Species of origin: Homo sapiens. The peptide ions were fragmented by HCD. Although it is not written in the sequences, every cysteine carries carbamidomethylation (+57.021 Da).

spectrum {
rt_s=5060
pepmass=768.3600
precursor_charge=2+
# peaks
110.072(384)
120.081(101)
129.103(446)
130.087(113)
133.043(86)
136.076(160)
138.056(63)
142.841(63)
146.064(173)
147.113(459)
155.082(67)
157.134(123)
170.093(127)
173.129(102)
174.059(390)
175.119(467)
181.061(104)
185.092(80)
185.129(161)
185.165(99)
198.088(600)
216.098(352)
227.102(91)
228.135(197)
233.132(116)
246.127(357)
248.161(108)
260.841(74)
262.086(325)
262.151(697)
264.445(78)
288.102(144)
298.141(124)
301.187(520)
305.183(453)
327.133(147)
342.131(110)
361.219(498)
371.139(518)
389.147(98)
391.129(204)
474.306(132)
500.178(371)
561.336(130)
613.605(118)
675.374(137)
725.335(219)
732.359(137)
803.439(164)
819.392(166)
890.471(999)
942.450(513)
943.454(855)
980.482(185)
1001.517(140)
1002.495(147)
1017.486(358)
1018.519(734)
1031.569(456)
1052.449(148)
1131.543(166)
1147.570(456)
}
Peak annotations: 175.12 is y1 +R | 262.15 is y2 +S | 361.22 is y3 +V | 474.31 is y4 +I | 561.34 is y5 +S | 675.37 is y6 +N | 803.44 is y7 +Q | 890.47 is y8 +S | 1018.52 is y9 +Q | 1147.57 is y10 +E | 174.06 is b1 +[Acetyl]-M | 288.10 is b2 +N | 389.15 is b3 +T | 371.14 is b3-H2O | 500.18 is b4-H2O | 146.06 is a1
Proposed sequence: [Acetyl]-MNTEQSQNSIVSR (secure, 99%)
Calculated monoisotopic mass: 1534.7046 Da; Precursor mass error: +0.6 ppm; Bond coverage: 12 of 12; Protein: SH3 domain-containing protein 19 (SH3D19, Q5HYK7); Species: Homo sapiens